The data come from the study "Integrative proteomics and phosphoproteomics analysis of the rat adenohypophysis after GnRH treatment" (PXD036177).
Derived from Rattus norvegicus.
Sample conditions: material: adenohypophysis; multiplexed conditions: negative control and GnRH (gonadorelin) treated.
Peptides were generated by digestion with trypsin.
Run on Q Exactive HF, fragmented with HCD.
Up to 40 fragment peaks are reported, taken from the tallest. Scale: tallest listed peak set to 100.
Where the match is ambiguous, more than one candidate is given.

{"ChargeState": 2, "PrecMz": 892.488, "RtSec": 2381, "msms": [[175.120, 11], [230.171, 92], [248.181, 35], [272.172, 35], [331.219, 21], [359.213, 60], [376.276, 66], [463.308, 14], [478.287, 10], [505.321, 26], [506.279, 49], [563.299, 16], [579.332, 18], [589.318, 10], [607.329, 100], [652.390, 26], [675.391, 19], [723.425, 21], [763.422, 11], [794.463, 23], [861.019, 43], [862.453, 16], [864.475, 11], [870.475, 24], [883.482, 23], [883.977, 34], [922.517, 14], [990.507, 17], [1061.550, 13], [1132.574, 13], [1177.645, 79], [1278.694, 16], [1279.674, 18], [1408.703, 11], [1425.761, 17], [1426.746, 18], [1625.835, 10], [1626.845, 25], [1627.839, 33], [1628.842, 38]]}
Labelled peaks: whole tag (230.171), a1 (331.219), b1 (359.213), y1 (376.276), a2 (478.287), y2 (505.321), b2 (506.279), a3 (579.332), y9^2 (589.318), b3 (607.329), y3 (652.390), y4 (723.425), y5 (794.463), b6 (862.453), parent-18^2 (883.482), parent-17^2 (883.977), y6 (922.517), b7 (990.507), b8 (1061.550), b9 (1132.574), y9 (1177.645), y10 (1278.694), b11 (1408.703), y11 (1425.761)
Assignment: (tmt)-EFTPSAQAAFQ(deam)K(tmt)
Confidence: 99%
Other possibilities: none in contention
Chemical formula: C76[13C]8H128N16[15N]2O24 | Monoisotopic mass: 1782.9558 Da | Backbone bonds with an ion: 9 of 11 | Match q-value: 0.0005 | Order taken from the database: P4-A6